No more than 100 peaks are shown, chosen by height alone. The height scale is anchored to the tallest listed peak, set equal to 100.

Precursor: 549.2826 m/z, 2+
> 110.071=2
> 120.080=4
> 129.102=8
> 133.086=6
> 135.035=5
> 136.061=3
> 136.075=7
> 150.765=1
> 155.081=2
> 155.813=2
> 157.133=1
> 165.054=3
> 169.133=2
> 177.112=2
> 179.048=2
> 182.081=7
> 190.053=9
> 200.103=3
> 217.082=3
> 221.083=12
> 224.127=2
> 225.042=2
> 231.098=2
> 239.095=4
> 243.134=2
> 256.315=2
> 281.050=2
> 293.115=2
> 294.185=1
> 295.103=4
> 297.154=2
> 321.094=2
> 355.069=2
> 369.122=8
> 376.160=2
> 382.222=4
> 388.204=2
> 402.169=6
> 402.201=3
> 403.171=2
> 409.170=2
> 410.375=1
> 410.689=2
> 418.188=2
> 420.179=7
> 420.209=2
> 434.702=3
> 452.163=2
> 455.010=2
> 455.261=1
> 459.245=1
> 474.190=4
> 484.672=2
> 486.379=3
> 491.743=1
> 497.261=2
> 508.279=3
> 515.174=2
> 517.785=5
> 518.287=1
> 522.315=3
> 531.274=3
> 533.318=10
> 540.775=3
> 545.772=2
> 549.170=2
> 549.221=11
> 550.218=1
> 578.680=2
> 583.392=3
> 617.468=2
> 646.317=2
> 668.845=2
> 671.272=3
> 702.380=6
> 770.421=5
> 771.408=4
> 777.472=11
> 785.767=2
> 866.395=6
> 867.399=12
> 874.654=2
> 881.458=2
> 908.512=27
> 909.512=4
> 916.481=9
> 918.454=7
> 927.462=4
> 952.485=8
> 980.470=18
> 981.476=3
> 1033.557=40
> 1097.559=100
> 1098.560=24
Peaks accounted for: 110.071 = Imm-H, 190.053 = b1, 321.094 = b2, 515.174 = b4, 540.775 = parent-NH3++, 583.392 = y5, 671.272 = b5, 777.472 = y7, 867.399 = b7, 908.512 = y8, 909.512 = y8 isotope, 916.481 = b8-CH4SO, 952.485 = a8, 980.470 = b8, 981.476 = b8 isotope, 1097.559 = parent, 1098.560 = parent isotope
Potential peptides:
- (+42.01)-M(+15.99)MGHRPVLV [0.99]
Modified residues: acetylation on the N-terminus and oxidation on M1
Share of listed intensity explained: 46%
Backbone bonds with an ion: 6 of 8
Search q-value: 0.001
Protein: T-complex protein 1 subunit gamma (CCT3, P49368)
Position in protein: 1-9
Taxon: Homo sapiens
Stretches of unproven order: G3-H4, P6-V7

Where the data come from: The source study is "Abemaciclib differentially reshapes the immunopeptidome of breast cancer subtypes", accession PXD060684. Organism(s): Homo sapiens. The sample: strain: CAMA-1; material: cell line; health: breast adenocarcinoma (HR+); treatment: abemaciclib. Undigested sample; no protease applied. Which instrument? LTQ FT.